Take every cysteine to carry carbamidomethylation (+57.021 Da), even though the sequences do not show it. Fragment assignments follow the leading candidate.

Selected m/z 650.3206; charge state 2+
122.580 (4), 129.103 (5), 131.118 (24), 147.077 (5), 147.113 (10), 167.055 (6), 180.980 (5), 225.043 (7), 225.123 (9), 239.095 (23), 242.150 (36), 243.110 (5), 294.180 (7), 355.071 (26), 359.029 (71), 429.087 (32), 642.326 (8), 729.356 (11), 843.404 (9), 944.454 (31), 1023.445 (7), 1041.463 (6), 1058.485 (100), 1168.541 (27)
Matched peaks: 147.113 y1, 294.180 y2, 642.326 y5, 729.356 y6, 843.404 y7, 944.454 y8, 1058.485 y9, 242.150 b2, 129.103 y1-H2O, 1041.463 y9-NH3, 1168.541 y10-H2O, 225.123 b2-NH3, 243.110 internal QN
Suggested sequence: IQNTNSSNFFK [99%]
Precursor error: +0.9 ppm; Cleavages seen: 7 of 10; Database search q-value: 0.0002

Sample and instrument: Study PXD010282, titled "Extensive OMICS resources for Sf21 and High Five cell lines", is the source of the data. The study covers Spodoptera frugiperda and Trichoplusia ni. Conditions of this sample: strain: High Five; material: cells; extract: tryptic peptides, high pH reversed-phase prefractionated; method: MaxQuant Andromeda peak list, HCD FTMS. Protease: trypsin. Note that fragments of known charge are reported as if singly charged.